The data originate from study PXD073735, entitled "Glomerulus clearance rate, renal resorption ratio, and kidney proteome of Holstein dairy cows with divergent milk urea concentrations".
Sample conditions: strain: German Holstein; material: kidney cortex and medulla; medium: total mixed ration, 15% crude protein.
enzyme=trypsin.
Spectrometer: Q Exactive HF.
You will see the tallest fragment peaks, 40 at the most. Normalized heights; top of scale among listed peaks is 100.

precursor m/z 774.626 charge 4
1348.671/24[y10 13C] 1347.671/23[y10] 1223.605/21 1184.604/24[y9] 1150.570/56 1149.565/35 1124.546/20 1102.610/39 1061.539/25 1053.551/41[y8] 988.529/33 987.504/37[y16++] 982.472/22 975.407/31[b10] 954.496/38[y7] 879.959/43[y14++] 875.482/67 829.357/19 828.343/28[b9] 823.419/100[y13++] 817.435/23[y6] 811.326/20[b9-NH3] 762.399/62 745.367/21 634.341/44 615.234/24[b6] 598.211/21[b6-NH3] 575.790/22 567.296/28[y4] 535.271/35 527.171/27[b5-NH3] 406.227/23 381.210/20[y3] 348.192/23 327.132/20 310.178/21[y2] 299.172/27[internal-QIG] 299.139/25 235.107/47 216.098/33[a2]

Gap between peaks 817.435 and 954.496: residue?
That is a gap of 137.061, so it matches histidine (H) (residue mass 137.059).

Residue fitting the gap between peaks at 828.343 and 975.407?
It works out to 147.064, which fits phenylalanine (F) (residue mass 147.068).

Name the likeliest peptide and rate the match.
* QDGNEAVGGFFSQIGQLYMVHHLWAYK [very high, 99%]
Probable second peptide in the scan: SFLESLTVNTENLLQVETTGK, charge 3, m/z 775.07; its peaks: b2 235.107, b3 348.192, y4 406.227, y5 535.271, y6 634.341, y7 762.399, y8 875.482, y10 1102.610